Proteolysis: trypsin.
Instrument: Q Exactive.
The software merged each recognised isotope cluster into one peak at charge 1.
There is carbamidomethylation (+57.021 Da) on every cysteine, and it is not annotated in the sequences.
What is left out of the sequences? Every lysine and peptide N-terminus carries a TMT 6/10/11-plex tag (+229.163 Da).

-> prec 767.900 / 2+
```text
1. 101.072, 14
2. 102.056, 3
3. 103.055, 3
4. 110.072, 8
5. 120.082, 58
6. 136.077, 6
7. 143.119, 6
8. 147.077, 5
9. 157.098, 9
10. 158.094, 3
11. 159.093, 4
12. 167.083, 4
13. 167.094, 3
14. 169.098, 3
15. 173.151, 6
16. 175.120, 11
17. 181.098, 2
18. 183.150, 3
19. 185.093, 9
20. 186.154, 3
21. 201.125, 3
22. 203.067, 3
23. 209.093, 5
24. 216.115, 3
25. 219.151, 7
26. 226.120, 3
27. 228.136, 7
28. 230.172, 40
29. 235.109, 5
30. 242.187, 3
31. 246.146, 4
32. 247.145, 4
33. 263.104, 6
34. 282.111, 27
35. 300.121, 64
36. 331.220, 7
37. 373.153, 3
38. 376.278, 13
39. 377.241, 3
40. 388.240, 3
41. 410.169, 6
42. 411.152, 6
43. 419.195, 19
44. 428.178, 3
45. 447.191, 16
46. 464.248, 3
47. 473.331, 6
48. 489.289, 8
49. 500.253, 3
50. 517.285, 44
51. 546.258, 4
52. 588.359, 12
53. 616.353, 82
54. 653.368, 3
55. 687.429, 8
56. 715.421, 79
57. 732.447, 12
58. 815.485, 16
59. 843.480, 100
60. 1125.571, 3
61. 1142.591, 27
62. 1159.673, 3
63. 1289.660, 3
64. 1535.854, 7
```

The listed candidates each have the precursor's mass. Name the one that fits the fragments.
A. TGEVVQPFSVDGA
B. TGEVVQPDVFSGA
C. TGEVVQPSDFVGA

C, namely TGEVVQPSDFVGA.

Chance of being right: 0.99
Identified fragments: 843.480 is b6, 616.353 is b4, 715.421 is b5, 300.121 is internal PSD, 120.082 is F immonium, 517.285 is b3, 230.172 is whole tag, 282.111 is internal PSD-H2O, 1142.591 is b9, 419.195 is internal DFVG, 815.485 is a6, 447.191 is internal PSDF, 101.072 is Q immonium, 588.359 is a4, 157.098 is internal VG, 185.093 is internal PS, 687.429 is a5, 489.289 is a3, 228.136 is y3-H2O, 219.151 is internal FV-CO, 331.220 is b1, 263.104 is internal DF, 147.077 is y2, 235.109 is internal DF-CO, 167.083 is internal PS-H2O, 546.258 is internal PSDFV, 246.146 is y3, 247.145 is internal FV, 1125.571 is b9-NH3, 1289.660 is b10, 102.056 is E immonium, 388.240 is b2, 428.178 is internal QPSD, 203.067 is internal SD, 226.120 is internal QP